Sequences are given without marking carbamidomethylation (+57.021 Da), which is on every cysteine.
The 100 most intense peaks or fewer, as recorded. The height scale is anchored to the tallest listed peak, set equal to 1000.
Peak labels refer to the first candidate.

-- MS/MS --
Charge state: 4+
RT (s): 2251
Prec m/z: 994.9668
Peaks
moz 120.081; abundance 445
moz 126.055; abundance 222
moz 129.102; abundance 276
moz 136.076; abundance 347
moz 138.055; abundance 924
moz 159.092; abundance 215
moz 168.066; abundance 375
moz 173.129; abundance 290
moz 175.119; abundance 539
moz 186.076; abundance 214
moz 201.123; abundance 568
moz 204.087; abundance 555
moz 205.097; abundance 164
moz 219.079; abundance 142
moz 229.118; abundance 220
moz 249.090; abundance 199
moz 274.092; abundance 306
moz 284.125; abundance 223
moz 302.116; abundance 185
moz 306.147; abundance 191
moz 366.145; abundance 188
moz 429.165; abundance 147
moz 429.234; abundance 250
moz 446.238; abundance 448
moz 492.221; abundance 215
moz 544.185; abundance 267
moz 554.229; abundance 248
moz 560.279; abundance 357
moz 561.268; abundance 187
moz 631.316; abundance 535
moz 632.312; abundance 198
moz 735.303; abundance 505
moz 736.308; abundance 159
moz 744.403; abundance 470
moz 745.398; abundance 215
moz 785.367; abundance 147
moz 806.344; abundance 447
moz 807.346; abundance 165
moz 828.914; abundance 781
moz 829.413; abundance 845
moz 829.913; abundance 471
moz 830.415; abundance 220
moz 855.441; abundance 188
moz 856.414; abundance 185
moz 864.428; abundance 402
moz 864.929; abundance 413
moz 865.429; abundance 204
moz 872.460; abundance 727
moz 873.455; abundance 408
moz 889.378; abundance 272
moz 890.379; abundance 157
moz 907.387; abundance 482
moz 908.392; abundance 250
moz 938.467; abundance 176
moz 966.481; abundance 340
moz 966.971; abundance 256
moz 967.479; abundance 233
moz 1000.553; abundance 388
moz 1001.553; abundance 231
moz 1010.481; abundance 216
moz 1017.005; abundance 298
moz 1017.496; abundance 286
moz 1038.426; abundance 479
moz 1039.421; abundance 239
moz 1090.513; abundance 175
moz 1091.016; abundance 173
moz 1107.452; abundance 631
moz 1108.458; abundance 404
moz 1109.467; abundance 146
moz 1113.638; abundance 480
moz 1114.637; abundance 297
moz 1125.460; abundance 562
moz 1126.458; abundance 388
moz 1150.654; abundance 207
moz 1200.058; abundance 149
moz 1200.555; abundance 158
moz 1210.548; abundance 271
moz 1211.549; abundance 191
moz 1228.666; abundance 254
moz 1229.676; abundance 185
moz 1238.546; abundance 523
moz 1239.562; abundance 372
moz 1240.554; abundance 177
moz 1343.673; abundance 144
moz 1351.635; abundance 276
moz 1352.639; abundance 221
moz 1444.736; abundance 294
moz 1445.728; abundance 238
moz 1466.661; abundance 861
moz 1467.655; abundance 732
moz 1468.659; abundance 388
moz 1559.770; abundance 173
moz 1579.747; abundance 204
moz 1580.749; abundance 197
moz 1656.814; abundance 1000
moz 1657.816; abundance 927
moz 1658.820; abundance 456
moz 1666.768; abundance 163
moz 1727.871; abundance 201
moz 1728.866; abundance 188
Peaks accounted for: 1656.81 y15, 1657.82 y15 isotope, 1466.66 b13, 829.41 y15^2+ isotope, 828.91 y15^2+, 1467.66 b13 isotope, 872.46 y8, 1107.45 b10-H2O, 201.12 internal SI, 1125.46 b10, 175.12 y1, 631.32 y6, 1238.55 b11, 735.30 b6, 907.39 b8, 1113.64 y10, 1038.43 b9, 829.91 y15^2+ 2nd isotope, 744.40 y7, 1658.82 y15 2nd isotope, 446.24 y4, 806.34 b7, 120.08 imm F, 864.93 y16^2+ isotope, 1108.46 b10-H2O isotope, 864.43 y16^2+, 1000.55 y9, 1126.46 b10 isotope, 1468.66 b13 2nd isotope, 560.28 y5, 136.08 imm Y, 966.48 y18^2+, 1017.01 y19^2+, 1114.64 y10 isotope, 1444.74 y13, 173.13 internal SI-CO, 1351.64 b12, 889.38 b8-H2O, 1210.55 a11, 544.19 internal PDTDD, 1228.67 y11, 908.39 b8 isotope, 429.23 internal SILD, 554.23 b10-H2O^2+, 1039.42 b9 isotope, 1445.73 y13 isotope, 1001.55 y9 isotope, 284.13 internal APD, 1352.64 b12 isotope, 830.42 y15^2+ 3rd isotope, 229.12 internal LD, 492.22 b4, 865.43 y16^2+ 2nd isotope, 1579.75 b14, 1727.87 y16, 249.09 internal M(+15.99)T, 1580.75 b14 isotope, 306.15 internal TGF, 1211.55 a11 isotope, 855.44 y8-NH3, 1728.87 y16 isotope, 1229.68 y11 isotope, 1090.51 y20^2+, 1559.77 y14, 1091.02 y20^2+ isotope, 807.35 b7 isotope, 205.10 internal GF, 1666.77 b15, 736.31 b6 isotope, 890.38 b8-H2O isotope, 1109.47 b10-H2O 2nd isotope, 1343.67 y12, 219.08 internal MS
Proposed sequence: YRGDQDATMSILDISMM(+15.99)TGFAPDTDDLKQLANGVDR
Match confidence: 80%
Also possible: YRGDQDATMSILDISM(+15.99)MTGFAPDTDDLKQLANGVDR (confidence 20%)
Organism: Homo sapiens
Observed mass: 3975.838 Da

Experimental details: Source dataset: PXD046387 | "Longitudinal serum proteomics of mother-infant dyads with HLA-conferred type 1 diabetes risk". Organism(s): Homo sapiens. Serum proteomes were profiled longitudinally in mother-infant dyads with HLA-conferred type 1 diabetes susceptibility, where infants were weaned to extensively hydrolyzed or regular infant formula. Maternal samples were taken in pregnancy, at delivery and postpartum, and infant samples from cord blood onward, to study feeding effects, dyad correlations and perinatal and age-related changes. Experimental condition: material: serum; clinical group: HLA-conferred type 1 diabetes risk; time: time of delivery. Digestion: trypsin. Peptides were fragmented with HCD and the spectra were recorded on Q Exactive HF.